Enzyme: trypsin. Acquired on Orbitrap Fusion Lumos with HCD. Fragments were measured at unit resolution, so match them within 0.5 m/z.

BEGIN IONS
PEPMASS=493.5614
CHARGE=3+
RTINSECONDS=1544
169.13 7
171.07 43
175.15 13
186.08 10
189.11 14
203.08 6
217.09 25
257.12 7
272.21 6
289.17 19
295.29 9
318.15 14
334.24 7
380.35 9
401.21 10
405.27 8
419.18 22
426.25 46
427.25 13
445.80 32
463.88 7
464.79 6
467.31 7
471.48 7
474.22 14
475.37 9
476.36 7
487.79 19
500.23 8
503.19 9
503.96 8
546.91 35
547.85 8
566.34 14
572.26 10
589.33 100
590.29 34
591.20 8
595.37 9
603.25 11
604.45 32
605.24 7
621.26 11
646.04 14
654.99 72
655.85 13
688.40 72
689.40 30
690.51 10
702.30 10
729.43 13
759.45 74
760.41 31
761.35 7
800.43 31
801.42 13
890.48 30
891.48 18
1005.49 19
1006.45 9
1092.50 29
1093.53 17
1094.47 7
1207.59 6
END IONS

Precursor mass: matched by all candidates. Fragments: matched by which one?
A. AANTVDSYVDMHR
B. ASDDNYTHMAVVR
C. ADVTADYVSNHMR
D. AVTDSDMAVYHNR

D
Match counts for b and y ions: 3 for A, 3 for B, 3 for C and 21 for D.

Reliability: 99%
Assignments:
b2 171.07
y1 175.15
y2 289.17
b6 2+ or y4 2+ 295.29
y6 2+ 380.35
y3 426.25
y3 13C 427.25
y7 2+ or b9 2+ 445.80
b5 474.22
prec-H2O 3+ 487.79
y8 2+ 503.19
y9 2+ 546.91
y4-NH3 572.26
y4 or b6 589.33
y10 2+ 604.45
y11-H2O 2+ 646.04
y11 2+ 654.99
y5 688.40
y5 13C 689.40
b7-H2O 702.30
y6 759.45
y6 13C 760.41
y7 or b9 890.48
y8 1005.49
y8 13C 1006.45
y9 1092.50
y9 13C 1093.53
y10 1207.59